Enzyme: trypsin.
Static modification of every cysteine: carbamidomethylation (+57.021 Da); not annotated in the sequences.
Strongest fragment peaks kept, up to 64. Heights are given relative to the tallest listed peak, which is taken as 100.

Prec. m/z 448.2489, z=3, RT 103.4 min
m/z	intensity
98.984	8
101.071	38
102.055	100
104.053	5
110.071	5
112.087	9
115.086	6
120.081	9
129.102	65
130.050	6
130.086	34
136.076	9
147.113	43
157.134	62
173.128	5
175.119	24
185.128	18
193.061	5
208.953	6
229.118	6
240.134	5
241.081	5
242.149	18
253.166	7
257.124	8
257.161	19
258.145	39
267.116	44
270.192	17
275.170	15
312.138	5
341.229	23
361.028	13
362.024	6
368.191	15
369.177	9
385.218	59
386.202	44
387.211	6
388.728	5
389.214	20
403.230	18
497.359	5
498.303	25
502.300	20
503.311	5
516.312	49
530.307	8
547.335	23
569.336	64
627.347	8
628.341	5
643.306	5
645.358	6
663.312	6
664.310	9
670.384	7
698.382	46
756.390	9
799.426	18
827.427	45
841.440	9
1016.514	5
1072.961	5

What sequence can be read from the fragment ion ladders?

Precursor record: m/z 448.2489 | charge 3+ | neutral mass 1341.725 Da.

y series, read from the C-terminus, beginning at water plus a proton (19.018):
y1 147.113: +128.095 = K
y2 275.170: +128.057 = Q
y3 403.230: +128.060 = Q
y4 516.312: +113.082 = L/I
y5 645.358: +129.046 = E
Spacing between the final y ion and MH+: 697.37 = an unread stretch

b ladder from the N-terminus, baseline proton = 1.007:
b2 185.128: +184.121 = a mass that would fit A + L/I
b3 341.229: +156.101 = R
b5 569.336: +228.107 = a mass that would fit D + L/I, or E + V, or M + P
b6 698.382: +129.046 = E
b7 827.427: +129.045 = E

What the steps support is (184.121 Da)R(228.107 Da)EELQQK; they leave the rest open. Each L may be isoleucine.

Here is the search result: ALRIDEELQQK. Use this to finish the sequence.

- AL: calculated 184.121, observed 184.121
- ID: calculated 228.111, observed 228.107
Total: 1341.725 Da calculated, 1341.725 Da from the precursor.

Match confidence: 0.99
Fragment annotation: imm Q = 101.071, imm E = 102.055, imm R-NH3 = 112.087, y1-H2O = 129.102, y1-NH3 = 130.086, y1 = 147.113, a2 = 157.134, b2 = 185.128, internal ID = 229.118, internal LQ = 242.149, internal QQ = 257.124, y2-H2O = 257.161, y2-NH3 = 258.145, internal LR = 270.192, y2 = 275.170, b3 = 341.229, y3-H2O = 385.218, y3-NH3 = 386.202, y3 = 403.230, y4-H2O = 498.303, y4 = 516.312, b5 = 569.336, y5-H2O = 627.347, y5 = 645.358, a6 = 670.384, b6 = 698.382, y6-H2O = 756.390, a7 = 799.426, b7 = 827.427